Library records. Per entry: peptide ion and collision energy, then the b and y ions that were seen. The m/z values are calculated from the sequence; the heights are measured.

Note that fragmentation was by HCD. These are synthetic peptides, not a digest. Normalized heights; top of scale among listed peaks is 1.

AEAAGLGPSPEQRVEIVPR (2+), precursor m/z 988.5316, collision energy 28
175.12 0.05 y_1 | 272.17 0.28 y_2 | 371.24 0.06 y_3 | 400.18 0.04 b_5 | 484.32 0.38 y_4 | 703.89 0.04 y_12++ | 732.40 0.12 y_13++ | 746.87 0.05 b_15++
817.45 0.05 y_15++ | 852.97 0.05 y_16++ | 888.49 1.00 y_17++ | 996.59 0.21 y_8 | 1492.74 0.19 b_15 | 1704.94 0.07 y_16

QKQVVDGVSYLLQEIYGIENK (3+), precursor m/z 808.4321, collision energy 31
147.11 0.27 y_1 | 261.16 0.51 y_2 | 385.22 0.10 b_3 | 390.20 0.51 y_3 | 471.26 0.10 b_9++ | 484.29 0.14 b_4 | 503.28 0.19 y_4 | 560.30 0.89 y_5
583.36 0.11 b_5 | 609.33 0.25 b_11++ | 698.38 0.10 b_6 | 723.37 1.00 y_6 | 755.40 0.10 b_7 | 836.45 0.52 y_7 | 854.47 0.11 b_8 | 941.51 0.22 b_9
965.49 0.71 y_8 | 970.50 0.24 y_17++ | 1093.55 0.63 y_9 | 1104.57 0.21 b_10 | 1206.64 0.48 y_10 | 1217.65 0.21 b_11 | 1319.72 0.11 y_11 | 1330.74 0.16 b_12
1482.78 0.08 y_12

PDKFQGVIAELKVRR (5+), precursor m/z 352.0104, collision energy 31
175.12 0.39 y_1 | 213.09 0.06 b_2 | 215.65 0.06 y_3++ | 224.49 0.07 y_5+++ | 279.70 0.46 y_4++ | 291.19 0.02 y_7+++ | 308.66 0.01 b_5++ | 331.22 0.03 y_2
336.24 0.77 y_5++ | 337.17 0.03 b_6++ | 341.18 0.08 b_3 | 386.70 0.12 b_7++ | 400.76 0.61 y_6++ | 430.29 0.07 y_3 | 436.28 1.00 y_7++ | 443.25 0.02 b_8++
488.25 0.04 b_4 | 492.82 0.29 y_8++ | 558.38 0.05 y_4 | 570.86 0.02 y_10++ | 616.31 0.03 b_5 | 671.47 0.01 y_5 | 673.33 0.07 b_6 | 772.40 0.13 b_7

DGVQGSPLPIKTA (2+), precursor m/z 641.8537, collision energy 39
173.06 0.22 b_2 | 191.10 0.23 y_2 | 272.12 0.22 b_3 | 319.20 0.94 y_3 | 400.18 0.05 b_4 | 432.28 0.05 y_4 | 442.27 0.03 y_9++ | 529.33 1.00 y_5
544.24 0.08 b_6 | 641.29 0.02 b_7 | 642.42 0.08 y_6 | 739.47 0.16 y_7 | 754.37 0.06 b_8 | 826.50 0.05 y_8 | 851.43 0.03 b_9 | 883.52 0.16 y_9
1011.58 0.05 y_10

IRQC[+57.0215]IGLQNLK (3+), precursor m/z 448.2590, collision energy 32
147.11 0.09 y_1 | 199.63 0.02 b_3++ | 260.20 0.08 y_2 | 270.19 0.11 b_2 | 279.64 0.12 b_4++ | 308.19 0.02 y_5++ | 374.24 0.19 y_3 | 398.25 0.22 b_3
485.27 0.23 b_8++ | 502.30 0.26 y_4 | 542.29 0.03 b_9++ | 558.28 0.90 b_4 | 615.38 0.16 y_5 | 671.37 0.05 b_5 | 672.40 1.00 y_6 | 728.39 0.24 b_6
785.49 0.05 y_7 | 841.47 0.02 b_7 | 1083.57 0.02 b_9

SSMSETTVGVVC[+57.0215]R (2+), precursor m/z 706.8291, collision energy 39
175.07 0.19 b_2 | 175.12 0.69 y_1 | 306.11 0.04 b_3 | 335.15 0.20 y_2 | 393.14 0.02 b_4 | 434.22 0.27 y_3 | 533.29 0.10 y_4 | 590.31 1.00 y_5
689.38 0.40 y_6 | 790.42 0.48 y_7 | 891.47 0.71 y_8 | 1020.51 0.29 y_9 | 1107.55 0.45 y_10 | 1238.59 0.03 y_11

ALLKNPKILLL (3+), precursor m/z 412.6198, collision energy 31
132.10 1.00 y_1 | 185.13 0.59 b_2 | 245.19 0.07 y_2 | 298.21 0.13 b_3 | 383.25 0.07 b_7++ | 426.31 0.11 b_4 | 439.79 0.24 b_8++ | 496.34 0.16 b_9++
540.35 0.36 b_5 | 637.40 0.06 b_6 | 765.50 0.06 b_7 | 878.58 0.17 b_8 | 991.67 0.05 b_9

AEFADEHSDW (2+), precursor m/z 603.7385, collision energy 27
201.09 0.80 b_2 | 205.10 0.17 y_1 | 320.12 0.03 y_2 | 348.16 0.19 b_3 | 407.16 0.02 y_3 | 419.19 0.02 b_4 | 430.16 0.02 y_7++ | 503.70 0.39 y_8++
544.22 0.13 y_4 | 568.22 0.01 y_9++ | 673.26 0.14 y_5 | 788.28 0.43 y_6 | 800.32 0.02 b_7 | 859.32 0.60 y_7 | 887.35 0.02 b_8 | 1002.38 0.14 b_9
1006.39 1.00 y_8 | 1135.43 0.03 y_9

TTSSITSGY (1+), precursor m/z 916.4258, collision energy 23
203.10 0.06 b_2 | 239.10 0.12 y_2 | 290.13 0.04 b_3 | 326.13 0.12 y_3 | 377.17 0.38 b_4 | 427.18 0.92 y_4 | 490.25 1.00 b_5 | 540.27 0.37 y_5
591.30 0.90 b_6 | 627.30 0.23 y_6 | 678.33 0.48 b_7 | 714.33 0.33 y_7 | 735.35 0.42 b_8 | 815.38 0.02 y_8

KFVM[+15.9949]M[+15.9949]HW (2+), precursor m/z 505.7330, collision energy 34
205.10 0.59 y_1 | 276.17 0.32 b_2 | 342.16 1.00 y_2 | 375.24 0.21 b_3 | 403.69 0.15 b_6++ | 489.19 0.29 y_3 | 522.27 0.12 b_4 | 636.23 0.38 y_4
669.31 0.09 b_5 | 735.30 0.59 y_5 | 806.37 0.35 b_6 | 882.36 0.47 y_6

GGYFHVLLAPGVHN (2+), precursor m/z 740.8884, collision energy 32
133.06 0.02 y_1 | 270.12 0.91 y_2 | 278.11 0.18 b_3 | 369.19 0.06 y_3 | 425.18 0.02 b_4 | 426.21 0.05 y_4 | 523.26 1.00 y_5 | 528.80 0.15 y_10++
556.80 0.01 b_11++ | 562.24 0.46 b_5 | 594.30 0.32 y_6 | 602.34 0.04 y_11++ | 661.31 0.56 b_6 | 674.86 0.06 b_13++ | 683.87 0.05 y_12++ | 707.38 0.13 y_7
774.39 0.31 b_7 | 820.47 0.32 y_8 | 887.48 0.26 b_8 | 919.54 0.19 y_9 | 958.51 0.41 b_9 | 1056.59 0.08 y_10 | 1112.59 0.07 b_11 | 1211.66 0.09 b_12

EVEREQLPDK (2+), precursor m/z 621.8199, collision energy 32
147.11 0.27 y_1 | 229.12 0.03 b_2 | 262.14 0.16 y_2 | 359.19 1.00 y_3 | 386.19 0.04 b_6++ | 442.73 0.02 b_7++ | 443.24 0.05 y_7++ | 472.28 0.09 y_4
507.76 0.02 y_8++ | 514.26 0.03 b_4 | 557.30 0.09 y_9++ | 600.34 0.03 y_5 | 643.30 0.09 b_5 | 729.38 0.02 y_6 | 771.36 0.30 b_6 | 884.45 0.87 b_7
1014.52 0.07 y_8 | 1096.53 0.27 b_9

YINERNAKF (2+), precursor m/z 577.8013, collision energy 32
166.09 0.08 y_1 | 277.15 0.20 b_2 | 294.18 0.09 y_2 | 391.20 0.04 b_3 | 431.21 0.03 b_7++ | 439.73 0.06 y_7++ | 495.26 0.06 b_8++ | 496.27 0.11 y_8++
635.36 0.07 y_5 | 676.34 0.03 b_5 | 764.40 0.11 y_6 | 790.38 0.08 b_6 | 861.42 0.39 b_7 | 878.45 1.00 y_7 | 989.52 0.08 b_8 | 991.53 0.14 y_8

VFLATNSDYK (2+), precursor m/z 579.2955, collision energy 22
147.11 0.02 y_1 | 247.14 1.00 b_2 | 310.18 0.08 y_2 | 360.23 0.29 b_3 | 425.20 0.01 y_3 | 431.27 0.10 b_4 | 456.23 0.17 y_8++ | 512.24 0.02 y_4
529.76 0.13 y_9++ | 532.31 0.02 b_5 | 626.28 0.08 y_5 | 727.33 0.32 y_6 | 798.36 0.59 y_7 | 848.41 0.03 b_8 | 911.45 1.00 y_8 | 1058.52 0.08 y_9